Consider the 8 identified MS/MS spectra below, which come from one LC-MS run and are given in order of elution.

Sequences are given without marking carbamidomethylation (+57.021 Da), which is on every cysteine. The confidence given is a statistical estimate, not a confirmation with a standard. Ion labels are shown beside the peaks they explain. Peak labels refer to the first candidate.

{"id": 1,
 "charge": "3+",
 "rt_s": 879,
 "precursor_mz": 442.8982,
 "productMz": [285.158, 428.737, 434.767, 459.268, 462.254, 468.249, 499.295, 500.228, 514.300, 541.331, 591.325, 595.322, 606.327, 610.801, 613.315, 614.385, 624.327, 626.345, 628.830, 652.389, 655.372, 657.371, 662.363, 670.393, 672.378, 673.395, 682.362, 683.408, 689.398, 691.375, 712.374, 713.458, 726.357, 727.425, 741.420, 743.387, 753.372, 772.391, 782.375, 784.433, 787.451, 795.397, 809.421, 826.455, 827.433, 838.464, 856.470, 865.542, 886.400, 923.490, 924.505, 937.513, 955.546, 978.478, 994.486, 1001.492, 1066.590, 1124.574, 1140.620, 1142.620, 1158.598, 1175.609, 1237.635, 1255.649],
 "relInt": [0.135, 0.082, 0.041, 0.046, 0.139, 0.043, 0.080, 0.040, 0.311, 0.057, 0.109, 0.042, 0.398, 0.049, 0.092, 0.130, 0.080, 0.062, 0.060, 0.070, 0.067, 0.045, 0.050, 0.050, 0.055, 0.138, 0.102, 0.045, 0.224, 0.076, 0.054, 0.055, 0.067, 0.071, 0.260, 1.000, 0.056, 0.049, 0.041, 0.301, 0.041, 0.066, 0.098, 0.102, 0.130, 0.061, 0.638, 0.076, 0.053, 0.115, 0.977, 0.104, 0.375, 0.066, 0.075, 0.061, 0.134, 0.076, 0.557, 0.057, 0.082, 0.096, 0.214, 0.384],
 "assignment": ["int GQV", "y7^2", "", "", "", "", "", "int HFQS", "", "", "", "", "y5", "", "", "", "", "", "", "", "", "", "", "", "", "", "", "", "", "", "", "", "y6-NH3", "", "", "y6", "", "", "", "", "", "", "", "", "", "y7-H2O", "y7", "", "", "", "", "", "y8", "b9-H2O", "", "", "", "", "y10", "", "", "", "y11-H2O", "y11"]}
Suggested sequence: ADGQVIHFQSPK
Confidence: 0.98
Other possibilities: none
Molecular formula: C59H91N17O18
Explained intensity: 42%

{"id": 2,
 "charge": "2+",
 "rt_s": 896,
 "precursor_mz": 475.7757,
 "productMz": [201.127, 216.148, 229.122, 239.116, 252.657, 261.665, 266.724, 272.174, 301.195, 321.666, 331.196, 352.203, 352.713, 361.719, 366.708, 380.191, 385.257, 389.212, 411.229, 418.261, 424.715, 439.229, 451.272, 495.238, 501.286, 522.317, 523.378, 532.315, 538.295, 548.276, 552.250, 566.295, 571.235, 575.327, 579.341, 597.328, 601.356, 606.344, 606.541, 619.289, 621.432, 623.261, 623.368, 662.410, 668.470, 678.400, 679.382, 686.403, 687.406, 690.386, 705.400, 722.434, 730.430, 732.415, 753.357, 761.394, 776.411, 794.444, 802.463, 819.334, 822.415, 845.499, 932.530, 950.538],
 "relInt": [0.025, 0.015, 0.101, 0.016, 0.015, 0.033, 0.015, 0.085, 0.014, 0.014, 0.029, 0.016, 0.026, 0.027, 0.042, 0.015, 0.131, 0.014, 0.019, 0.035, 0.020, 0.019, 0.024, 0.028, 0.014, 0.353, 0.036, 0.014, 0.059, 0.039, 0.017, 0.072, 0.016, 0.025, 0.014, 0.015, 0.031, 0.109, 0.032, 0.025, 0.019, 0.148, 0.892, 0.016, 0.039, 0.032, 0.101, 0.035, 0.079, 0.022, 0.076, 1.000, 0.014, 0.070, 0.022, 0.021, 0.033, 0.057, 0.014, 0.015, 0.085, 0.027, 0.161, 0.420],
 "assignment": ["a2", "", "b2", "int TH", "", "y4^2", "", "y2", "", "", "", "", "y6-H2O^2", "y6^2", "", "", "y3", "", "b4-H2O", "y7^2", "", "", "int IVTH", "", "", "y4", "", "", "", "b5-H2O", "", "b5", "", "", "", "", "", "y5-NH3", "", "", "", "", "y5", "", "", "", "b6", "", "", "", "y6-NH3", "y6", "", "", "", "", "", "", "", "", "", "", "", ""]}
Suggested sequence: DIVTHIPR
Confidence: 0.99
Other possibilities: none
Molecular formula: C42H71N13O12
Explained intensity: 63%

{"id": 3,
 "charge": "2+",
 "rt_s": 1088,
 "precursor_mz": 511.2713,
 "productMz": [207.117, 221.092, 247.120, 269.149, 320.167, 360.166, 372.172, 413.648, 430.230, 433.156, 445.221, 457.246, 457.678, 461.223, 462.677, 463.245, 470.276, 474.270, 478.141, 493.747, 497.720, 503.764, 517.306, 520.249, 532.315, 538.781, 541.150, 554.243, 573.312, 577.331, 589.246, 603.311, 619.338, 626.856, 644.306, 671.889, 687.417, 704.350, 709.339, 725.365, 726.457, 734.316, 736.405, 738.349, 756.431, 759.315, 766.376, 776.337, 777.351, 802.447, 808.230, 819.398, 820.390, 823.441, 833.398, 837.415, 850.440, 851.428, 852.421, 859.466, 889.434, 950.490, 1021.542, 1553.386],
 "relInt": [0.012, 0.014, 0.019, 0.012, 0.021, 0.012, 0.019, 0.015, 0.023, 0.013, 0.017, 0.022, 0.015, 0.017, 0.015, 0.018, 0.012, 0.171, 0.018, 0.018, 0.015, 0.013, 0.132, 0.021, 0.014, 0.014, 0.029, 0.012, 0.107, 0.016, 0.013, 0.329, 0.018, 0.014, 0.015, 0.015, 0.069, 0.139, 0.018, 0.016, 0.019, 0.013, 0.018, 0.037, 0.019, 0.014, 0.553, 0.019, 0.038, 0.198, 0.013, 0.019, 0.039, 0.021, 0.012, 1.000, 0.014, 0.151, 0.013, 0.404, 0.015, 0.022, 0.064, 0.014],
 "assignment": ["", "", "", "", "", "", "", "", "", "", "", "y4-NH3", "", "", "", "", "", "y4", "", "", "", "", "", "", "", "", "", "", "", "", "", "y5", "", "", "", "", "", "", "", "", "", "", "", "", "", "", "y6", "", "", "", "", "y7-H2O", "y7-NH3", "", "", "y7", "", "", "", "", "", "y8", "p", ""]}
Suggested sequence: ALAYEGLER
Confidence: 0.99
Other possibilities: none
Molecular formula: C45H72N12O15
Explained intensity: 52%

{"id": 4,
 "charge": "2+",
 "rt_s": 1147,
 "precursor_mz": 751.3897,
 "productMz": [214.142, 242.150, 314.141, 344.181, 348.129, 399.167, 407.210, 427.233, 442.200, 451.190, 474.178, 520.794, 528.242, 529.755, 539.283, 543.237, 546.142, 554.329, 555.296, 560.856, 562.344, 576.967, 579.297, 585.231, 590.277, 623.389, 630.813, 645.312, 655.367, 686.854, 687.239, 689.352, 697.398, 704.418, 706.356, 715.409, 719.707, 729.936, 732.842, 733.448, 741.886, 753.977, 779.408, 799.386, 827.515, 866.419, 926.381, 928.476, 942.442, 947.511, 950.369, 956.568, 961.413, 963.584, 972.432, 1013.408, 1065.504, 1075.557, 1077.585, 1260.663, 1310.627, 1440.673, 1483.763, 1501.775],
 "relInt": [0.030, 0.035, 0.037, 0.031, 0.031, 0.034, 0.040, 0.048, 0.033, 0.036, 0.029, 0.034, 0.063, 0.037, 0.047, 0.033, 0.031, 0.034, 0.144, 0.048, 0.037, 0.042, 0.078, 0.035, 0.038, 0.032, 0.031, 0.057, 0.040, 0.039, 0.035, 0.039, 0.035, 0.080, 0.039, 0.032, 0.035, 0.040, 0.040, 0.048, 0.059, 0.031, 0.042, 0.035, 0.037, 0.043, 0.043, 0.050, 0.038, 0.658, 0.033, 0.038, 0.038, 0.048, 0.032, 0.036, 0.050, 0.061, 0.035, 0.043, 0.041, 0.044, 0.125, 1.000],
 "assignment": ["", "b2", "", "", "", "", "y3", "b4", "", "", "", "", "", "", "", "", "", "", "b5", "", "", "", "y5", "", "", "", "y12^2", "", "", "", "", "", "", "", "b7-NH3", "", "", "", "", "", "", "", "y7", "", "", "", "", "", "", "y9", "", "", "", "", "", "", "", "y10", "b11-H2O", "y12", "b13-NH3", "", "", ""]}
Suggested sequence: LQNAQPASIATTMR
Confidence: 0.90
Other possibilities: none
Molecular formula: C62H108N20O21S
Explained intensity: 30%

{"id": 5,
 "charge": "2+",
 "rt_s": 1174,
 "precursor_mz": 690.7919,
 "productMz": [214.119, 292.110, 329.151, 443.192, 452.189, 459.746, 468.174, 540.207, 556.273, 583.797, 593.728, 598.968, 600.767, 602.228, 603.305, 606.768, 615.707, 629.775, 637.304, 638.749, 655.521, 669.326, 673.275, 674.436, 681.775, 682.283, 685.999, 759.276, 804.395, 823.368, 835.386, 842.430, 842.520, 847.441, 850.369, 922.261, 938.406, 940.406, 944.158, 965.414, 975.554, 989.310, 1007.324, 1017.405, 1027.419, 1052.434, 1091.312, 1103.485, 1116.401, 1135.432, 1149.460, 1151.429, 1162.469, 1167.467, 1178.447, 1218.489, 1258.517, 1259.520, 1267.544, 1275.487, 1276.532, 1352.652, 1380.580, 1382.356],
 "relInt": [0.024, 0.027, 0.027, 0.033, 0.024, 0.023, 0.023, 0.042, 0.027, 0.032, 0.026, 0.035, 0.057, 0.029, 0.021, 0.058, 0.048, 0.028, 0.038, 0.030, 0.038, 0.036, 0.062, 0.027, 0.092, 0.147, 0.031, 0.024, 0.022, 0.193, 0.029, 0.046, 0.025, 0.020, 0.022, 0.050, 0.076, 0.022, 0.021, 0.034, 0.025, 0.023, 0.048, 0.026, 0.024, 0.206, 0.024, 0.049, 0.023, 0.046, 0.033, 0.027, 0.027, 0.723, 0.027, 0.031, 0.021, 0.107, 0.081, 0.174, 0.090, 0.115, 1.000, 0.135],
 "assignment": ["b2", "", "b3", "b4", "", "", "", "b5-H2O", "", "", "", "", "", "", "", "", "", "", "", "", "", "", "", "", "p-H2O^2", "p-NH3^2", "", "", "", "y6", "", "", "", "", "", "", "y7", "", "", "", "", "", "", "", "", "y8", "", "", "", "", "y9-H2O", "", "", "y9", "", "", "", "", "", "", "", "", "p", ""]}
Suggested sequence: NVDNDWM[Oxidation]DEVK
Confidence: 0.90
Other possibilities: none
Molecular formula: C57H85N15O23S
Explained intensity: 55%

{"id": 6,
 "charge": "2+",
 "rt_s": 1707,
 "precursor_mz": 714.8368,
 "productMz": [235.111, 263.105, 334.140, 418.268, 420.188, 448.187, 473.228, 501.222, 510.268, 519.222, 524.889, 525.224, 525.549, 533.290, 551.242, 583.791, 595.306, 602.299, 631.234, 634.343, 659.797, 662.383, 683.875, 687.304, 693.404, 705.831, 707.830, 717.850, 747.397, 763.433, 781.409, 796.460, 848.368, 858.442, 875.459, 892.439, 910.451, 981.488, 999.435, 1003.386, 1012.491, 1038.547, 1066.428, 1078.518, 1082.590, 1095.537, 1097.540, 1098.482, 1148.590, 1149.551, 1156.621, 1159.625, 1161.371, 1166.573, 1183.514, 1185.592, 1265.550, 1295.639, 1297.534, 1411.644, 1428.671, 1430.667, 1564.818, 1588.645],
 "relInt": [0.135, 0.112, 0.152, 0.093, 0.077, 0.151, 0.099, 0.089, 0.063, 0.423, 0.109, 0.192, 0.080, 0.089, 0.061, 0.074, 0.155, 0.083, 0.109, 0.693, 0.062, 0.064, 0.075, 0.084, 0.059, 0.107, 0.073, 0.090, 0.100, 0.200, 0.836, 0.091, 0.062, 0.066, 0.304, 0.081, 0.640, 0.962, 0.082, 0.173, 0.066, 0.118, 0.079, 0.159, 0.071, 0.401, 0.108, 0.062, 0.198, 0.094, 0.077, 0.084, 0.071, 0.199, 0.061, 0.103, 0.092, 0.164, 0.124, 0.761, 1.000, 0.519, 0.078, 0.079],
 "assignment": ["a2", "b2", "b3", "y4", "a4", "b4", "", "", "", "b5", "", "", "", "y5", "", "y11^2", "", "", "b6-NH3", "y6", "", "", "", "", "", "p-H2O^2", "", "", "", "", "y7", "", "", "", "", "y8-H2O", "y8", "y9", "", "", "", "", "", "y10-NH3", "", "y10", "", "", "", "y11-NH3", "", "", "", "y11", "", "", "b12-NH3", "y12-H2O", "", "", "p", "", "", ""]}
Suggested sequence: DFANAEFTDAVTK
Confidence: 0.99
Other possibilities: none
Molecular formula: C63H93N15O23
Explained intensity: 57%

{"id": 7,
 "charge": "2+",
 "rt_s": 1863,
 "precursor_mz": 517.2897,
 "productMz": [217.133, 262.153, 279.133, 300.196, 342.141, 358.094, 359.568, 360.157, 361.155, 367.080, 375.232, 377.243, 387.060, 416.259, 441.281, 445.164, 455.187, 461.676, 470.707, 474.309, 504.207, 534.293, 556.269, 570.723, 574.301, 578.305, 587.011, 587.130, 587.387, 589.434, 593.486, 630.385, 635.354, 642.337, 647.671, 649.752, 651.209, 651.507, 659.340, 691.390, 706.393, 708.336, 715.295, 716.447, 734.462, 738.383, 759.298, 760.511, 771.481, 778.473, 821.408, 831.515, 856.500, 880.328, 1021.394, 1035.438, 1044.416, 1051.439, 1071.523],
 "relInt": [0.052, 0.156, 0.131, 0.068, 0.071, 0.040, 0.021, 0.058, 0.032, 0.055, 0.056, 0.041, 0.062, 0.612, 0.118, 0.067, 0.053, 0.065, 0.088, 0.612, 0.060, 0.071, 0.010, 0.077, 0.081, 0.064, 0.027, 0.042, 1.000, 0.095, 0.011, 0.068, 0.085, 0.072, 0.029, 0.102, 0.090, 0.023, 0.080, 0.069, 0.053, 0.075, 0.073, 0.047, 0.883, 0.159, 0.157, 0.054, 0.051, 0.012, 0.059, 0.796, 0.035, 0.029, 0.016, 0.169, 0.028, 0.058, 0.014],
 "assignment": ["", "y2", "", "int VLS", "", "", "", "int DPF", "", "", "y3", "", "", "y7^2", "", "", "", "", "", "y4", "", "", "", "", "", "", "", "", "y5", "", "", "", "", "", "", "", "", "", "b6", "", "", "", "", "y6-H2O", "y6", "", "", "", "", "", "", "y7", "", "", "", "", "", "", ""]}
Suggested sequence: SDPFLVLSR
Confidence: 0.99
Other possibilities: none
Molecular formula: C47H76N12O14
Explained intensity: 59%

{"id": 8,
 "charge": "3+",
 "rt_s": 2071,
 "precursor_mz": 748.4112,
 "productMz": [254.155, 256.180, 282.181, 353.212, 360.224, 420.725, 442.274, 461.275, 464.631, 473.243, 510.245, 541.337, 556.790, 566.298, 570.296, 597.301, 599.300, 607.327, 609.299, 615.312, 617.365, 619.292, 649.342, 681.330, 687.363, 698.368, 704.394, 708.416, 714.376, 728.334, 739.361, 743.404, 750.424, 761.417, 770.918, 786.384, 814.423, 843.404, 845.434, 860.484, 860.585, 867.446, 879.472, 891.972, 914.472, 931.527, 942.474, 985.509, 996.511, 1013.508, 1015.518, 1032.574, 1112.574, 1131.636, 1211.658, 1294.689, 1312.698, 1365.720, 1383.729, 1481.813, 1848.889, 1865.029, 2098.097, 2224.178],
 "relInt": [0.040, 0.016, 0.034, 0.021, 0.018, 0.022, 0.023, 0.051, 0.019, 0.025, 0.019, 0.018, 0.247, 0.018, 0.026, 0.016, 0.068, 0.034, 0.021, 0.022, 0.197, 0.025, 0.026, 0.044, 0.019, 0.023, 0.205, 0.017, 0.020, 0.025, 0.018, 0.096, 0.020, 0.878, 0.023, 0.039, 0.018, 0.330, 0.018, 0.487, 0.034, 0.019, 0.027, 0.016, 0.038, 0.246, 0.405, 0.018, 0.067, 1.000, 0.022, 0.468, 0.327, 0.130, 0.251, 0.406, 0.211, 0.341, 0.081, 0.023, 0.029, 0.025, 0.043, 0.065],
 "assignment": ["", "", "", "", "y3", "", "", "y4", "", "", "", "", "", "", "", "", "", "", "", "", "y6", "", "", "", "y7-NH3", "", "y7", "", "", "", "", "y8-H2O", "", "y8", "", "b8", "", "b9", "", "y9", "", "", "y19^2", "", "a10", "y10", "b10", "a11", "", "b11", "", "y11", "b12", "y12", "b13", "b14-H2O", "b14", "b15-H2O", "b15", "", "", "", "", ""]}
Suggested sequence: FPAVAGNEGVAVVTAVGSGVTNVK
Confidence: 0.98
Other possibilities: none
Molecular formula: C99H163N27O32
Explained intensity: 83%

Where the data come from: Sample from Phytophthora nicotianae. The sample: material: zoospore flagella membrane fraction; time: zoospore stage; medium: V8 liquid medium, then 2% water agar for 7 days, zoospores released in water; extract: membrane-enriched (Mem-PER), SDS-PAGE gel band in-gel tryptic digest. The protease here was trypsin. Mass spectrometer: timsTOF Pro.